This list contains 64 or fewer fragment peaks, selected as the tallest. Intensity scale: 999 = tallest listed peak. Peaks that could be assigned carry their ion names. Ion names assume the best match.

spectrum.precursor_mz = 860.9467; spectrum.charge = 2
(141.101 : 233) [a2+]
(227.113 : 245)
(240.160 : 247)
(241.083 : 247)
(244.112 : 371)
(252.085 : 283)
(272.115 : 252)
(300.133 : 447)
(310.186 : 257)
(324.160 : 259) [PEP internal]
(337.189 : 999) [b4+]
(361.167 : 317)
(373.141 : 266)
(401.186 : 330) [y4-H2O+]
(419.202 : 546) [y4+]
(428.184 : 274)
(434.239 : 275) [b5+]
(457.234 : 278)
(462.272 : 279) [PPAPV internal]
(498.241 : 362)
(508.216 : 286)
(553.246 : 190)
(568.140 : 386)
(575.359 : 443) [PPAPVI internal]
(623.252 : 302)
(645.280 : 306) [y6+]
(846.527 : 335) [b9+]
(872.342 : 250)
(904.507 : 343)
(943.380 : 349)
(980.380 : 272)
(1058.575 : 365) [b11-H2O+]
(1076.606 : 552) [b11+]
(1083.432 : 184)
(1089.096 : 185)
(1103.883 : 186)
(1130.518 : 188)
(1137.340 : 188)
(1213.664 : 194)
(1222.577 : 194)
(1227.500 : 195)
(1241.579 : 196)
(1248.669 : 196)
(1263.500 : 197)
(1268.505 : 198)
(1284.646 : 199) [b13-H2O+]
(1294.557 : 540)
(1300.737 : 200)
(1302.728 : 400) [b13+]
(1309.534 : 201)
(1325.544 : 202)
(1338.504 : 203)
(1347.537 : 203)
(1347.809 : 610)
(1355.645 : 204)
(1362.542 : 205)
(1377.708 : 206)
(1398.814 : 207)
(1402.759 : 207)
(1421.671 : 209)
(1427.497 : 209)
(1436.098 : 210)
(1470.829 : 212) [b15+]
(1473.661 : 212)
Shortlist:
1) APPAPVIVTETPEPAMT (confidence 0.90)
Modifications: none; Formula: C77H125N17O25S; Calculated mass: 1719.8753 Da; Precursor error: +2.0 ppm; Matched intensity: 31%; Protein: Protein CDV3 homolog (CDV3, Q9UKY7); Protein positions: 149-165; Species: Homo sapiens; Neutral mass: 1719.879 Da

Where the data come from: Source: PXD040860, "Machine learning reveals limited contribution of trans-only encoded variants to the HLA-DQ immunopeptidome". Source organism: Homo sapiens. Recorded for this sample: run type: fraction series; strain: IHW09093; material: HLA-homozygous B lymphoblastoid cells; medium: RPMI with 15% fetal bovine serum and sodium pyruvate; extract: HLA-DQ-bound peptides (SPVL3 antibody affinity eluate); fraction: RP-HPLC fraction 21. No protease was added before measurement. Data were collected on TripleTOF 5600.